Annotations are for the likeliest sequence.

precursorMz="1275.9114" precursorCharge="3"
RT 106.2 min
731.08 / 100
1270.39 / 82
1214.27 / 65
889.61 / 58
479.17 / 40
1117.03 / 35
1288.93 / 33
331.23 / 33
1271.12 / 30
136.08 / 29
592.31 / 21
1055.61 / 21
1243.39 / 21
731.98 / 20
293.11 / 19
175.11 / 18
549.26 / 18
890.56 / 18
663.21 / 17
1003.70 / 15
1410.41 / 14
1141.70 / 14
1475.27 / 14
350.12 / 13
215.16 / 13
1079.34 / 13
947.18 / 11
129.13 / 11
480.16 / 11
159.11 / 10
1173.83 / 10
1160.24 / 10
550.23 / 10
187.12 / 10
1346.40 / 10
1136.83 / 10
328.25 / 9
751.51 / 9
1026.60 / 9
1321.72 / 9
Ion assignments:
136.08	imm(Y)
159.11	a2
175.11	y1
187.12	b2
331.23	y2
350.12	b3
479.17	b4
480.16	b4 isotope
549.26	y4
592.31	b5
663.21	b6
731.08	y12 2+
889.61	y15 2+
947.18	y16 2+
1003.70	y17 2+
1141.70	y19 2+
1214.27	y30 3+
1288.93	y21 2+
1346.40	y22 2+
1410.41	y23 2+
Suggested sequence: ADYEIASKEQDFFFELDAMDHLQSFIADCDRR (prob. 0.99)
Modified residues: none
Chemical formula: C168H245N43O56S2
Share of listed intensity explained: 59%
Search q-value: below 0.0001
Source protein: Putative RNA-binding protein Luc7-like 2 (Luc7l2, Q7TNC4)
Position in protein: 69-100
Order not fixed by the main ion series: A1-D2, S7-E9, F14-E15, A18-D20, H21-D28, C29-D30

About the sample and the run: Sample origin: Mus musculus. Sample details: strain: TX1072 female embryonic stem cell line or derived clone; material: embryonic stem cell nuclear extract; extract: anti-FLAG immunoprecipitation, on-bead digest. For digestion, trypsin was used. MS instrument: Orbitrap Fusion | fragmentation: HCD. The fragment scans are low resolution (about ±0.5 m/z).